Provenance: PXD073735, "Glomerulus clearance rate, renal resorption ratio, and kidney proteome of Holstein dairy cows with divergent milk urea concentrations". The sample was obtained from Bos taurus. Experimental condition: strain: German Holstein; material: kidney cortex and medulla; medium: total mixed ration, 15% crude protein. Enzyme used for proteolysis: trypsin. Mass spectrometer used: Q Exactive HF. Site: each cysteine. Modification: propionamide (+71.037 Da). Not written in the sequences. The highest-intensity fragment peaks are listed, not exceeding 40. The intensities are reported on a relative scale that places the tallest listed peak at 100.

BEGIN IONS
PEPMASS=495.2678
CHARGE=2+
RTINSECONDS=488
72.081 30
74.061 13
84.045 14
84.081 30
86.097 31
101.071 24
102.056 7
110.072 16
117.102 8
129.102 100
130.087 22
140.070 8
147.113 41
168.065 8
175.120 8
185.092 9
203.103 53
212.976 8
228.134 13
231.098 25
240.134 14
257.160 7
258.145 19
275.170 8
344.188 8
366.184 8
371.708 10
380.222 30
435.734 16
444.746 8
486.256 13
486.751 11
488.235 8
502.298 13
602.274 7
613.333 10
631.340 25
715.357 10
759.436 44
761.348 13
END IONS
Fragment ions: y(1) at 147.113, y(2) at 275.170, y(4) at 502.298, y(5) at 631.340, y(6) at 759.436, y(6)^2 at 380.222, y(7)^2 at 444.746, b(2) at 231.098, b(4) at 488.235, b(5) at 602.274, b(6) at 715.357, y(1)-H2O at 129.102, y(1)-NH3 at 130.087, y(2)-H2O at 257.160, y(2)-NH3 at 258.145, y(5)-H2O at 613.333, y(6)-NH3^2 at 371.708, y(7)-H2O^2 at 435.734, a(1) at 74.061, a(2) at 203.103, precursor-H2O^2 at 486.256, precursor-NH3^2 at 486.751, int. NI at 228.134, immonium E-H2O at 84.045, immonium K-NH3 at 84.081, immonium L/I at 86.097, immonium Q at 101.071, immonium E at 102.056
Proposed sequence: TEKENIQK (99%)
Modified residues: none; Chemical formula: C41H72N12O16; Calculated mass: 988.5189 Da; Error: +2.1 ppm; Bonds covered: 7 of 7; From protein: Nucleoprotein TPR (TPR, A0AAA9T4R9); Residues: 1482-1489; Order taken from the database: none